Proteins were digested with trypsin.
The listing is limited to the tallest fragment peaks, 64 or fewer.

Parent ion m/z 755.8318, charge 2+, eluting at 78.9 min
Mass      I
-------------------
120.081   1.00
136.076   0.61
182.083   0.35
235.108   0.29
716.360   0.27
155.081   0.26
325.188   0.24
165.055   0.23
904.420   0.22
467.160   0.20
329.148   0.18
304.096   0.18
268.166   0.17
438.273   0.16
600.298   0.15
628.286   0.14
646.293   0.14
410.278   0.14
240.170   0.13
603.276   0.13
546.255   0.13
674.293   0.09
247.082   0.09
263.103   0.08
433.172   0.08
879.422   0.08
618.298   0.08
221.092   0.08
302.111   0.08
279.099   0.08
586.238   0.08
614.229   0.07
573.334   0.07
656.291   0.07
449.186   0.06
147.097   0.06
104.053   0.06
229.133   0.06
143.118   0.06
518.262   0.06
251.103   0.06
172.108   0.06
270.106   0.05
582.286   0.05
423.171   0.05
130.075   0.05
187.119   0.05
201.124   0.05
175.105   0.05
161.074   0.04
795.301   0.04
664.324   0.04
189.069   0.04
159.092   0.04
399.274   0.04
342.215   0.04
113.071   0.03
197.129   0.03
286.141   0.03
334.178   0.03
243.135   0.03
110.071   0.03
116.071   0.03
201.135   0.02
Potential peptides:
1) YDPGIGIYGMDFY | 99%
Formula: C72H95N13O21S
Precursor mass error: +0.3 ppm
Cleavage: one end was not made by the enzyme
Residues the ladder does not order: Y1-D2, P3-G4, G9-D11
Identified fragments: y1 at 182.083, y2 at 329.148, y6 at 795.301, b2 at 279.099, b4 at 433.172, b5 at 546.255, b6 at 603.276, b7 at 716.360, b8 at 879.422, y5-H2O at 614.229, a2 at 251.103, a5 at 518.262, internal PG at 155.081, internal GM-CO at 161.074, internal GM at 189.069, internal YG at 221.092, internal DF-CO at 235.108, internal DF at 263.103, internal PGI at 268.166, internal DPG at 270.106, internal GMD at 304.096, internal PGIG at 325.188, internal GIY at 334.178, internal PGIGI at 438.273, internal YGMD at 467.160, imm. M at 104.053, imm. F at 120.081, imm. Y at 136.076